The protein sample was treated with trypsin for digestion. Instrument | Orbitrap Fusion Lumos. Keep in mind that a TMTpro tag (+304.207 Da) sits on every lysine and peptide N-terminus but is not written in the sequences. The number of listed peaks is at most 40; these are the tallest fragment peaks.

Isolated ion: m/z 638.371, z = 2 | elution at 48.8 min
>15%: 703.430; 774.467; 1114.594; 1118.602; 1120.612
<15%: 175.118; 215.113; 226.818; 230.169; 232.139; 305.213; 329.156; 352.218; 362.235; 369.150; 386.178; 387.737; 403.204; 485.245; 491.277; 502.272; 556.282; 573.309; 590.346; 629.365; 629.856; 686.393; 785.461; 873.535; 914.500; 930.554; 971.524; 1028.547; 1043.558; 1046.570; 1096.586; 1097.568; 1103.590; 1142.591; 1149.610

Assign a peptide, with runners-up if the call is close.
GEVLAVGNGR
Certainty: 0.99
Runners-up: none found

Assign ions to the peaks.
- 175.12: y1
- 215.11: y2-NH3
- 232.14: y2
- 305.21: intact tag
- 329.16: y3-NH3
- 362.24: b1
- 386.18: y4-NH3
- 403.20: y4
- 485.25: y5-NH3
- 491.28: b2
- 502.27: y5
- 556.28: y6-NH3
- 573.31: y6
- 590.35: b3
- 629.37: precursor-H2O²⁺
- 629.86: precursor-NH3²⁺
- 686.39: y7
- 703.43: b4
- 774.47: b5
- 785.46: y8
- 873.54: b6
- 914.50: y9
- 930.55: b7

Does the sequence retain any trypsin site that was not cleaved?
There are none.